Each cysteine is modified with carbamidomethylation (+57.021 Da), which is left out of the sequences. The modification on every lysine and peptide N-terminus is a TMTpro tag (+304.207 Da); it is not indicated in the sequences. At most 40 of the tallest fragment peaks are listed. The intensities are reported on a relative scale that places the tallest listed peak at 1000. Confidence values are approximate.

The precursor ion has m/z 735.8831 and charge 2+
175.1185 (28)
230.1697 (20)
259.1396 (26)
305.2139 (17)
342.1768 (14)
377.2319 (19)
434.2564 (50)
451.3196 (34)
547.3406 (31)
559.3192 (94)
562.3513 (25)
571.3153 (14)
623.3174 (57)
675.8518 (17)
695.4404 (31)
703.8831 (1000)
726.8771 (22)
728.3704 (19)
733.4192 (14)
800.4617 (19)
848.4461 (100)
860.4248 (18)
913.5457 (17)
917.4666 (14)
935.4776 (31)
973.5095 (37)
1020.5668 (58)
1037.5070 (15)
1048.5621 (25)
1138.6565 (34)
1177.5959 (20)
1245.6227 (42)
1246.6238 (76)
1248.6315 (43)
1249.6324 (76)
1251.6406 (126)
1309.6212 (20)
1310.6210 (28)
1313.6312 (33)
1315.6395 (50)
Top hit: ELWDSIM(+15.99)TR, 0.99
Calculated mass: 1469.7509 Da
Precursor mass error: +0.5 ppm
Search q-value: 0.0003
Observed mass: 1469.752 Da
Order not fixed by the main ion series: M7-T8
Peak identities:
175.1185 (28) <y1>
230.1697 (20) <unknown>
259.1396 (26) <y2-NH3>
305.2139 (17) <cleaved tag>
342.1768 (14) <unknown>
377.2319 (19) <unknown>
434.2564 (50) <b1>
451.3196 (34) <unknown>
547.3406 (31) <b2>
559.3192 (94) <y5-CH4SO>
562.3513 (25) <unknown>
571.3153 (14) <unknown>
623.3174 (57) <y5>
675.8518 (17) <unknown>
695.4404 (31) <unknown>
703.8831 (1000) <parent-CH4SO 2+>
726.8771 (22) <parent-H2O 2+>
728.3704 (19) <unknown>
733.4192 (14) <b3>
800.4617 (19) <unknown>
848.4461 (100) <b4>
860.4248 (18) <y7-CH4SO>
913.5457 (17) <unknown>
917.4666 (14) <b5-H2O>
935.4776 (31) <b5>
973.5095 (37) <y8-CH4SO>
1020.5668 (58) <a6>
1037.5070 (15) <y8>
1048.5621 (25) <b6>
1138.6565 (34) <unknown>
1177.5959 (20) <b7-H2O>
1245.6227 (42) <unknown>
1246.6238 (76) <unknown>
1248.6315 (43) <unknown>
1249.6324 (76) <unknown>
1251.6406 (126) <unknown>
1309.6212 (20) <unknown>
1310.6210 (28) <unknown>
1313.6312 (33) <unknown>
1315.6395 (50) <unknown>

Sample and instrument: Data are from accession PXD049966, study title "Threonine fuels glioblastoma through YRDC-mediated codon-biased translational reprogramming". Species: Homo sapiens. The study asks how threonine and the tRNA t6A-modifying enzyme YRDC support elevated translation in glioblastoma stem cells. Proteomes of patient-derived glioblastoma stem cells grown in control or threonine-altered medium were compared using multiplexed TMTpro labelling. Sample details: strain: GSC456; material: glioblastoma stem cells; health: glioblastoma; fraction: 04. Digestion protease: trypsin. Measured on Orbitrap Fusion Lumos (HCD).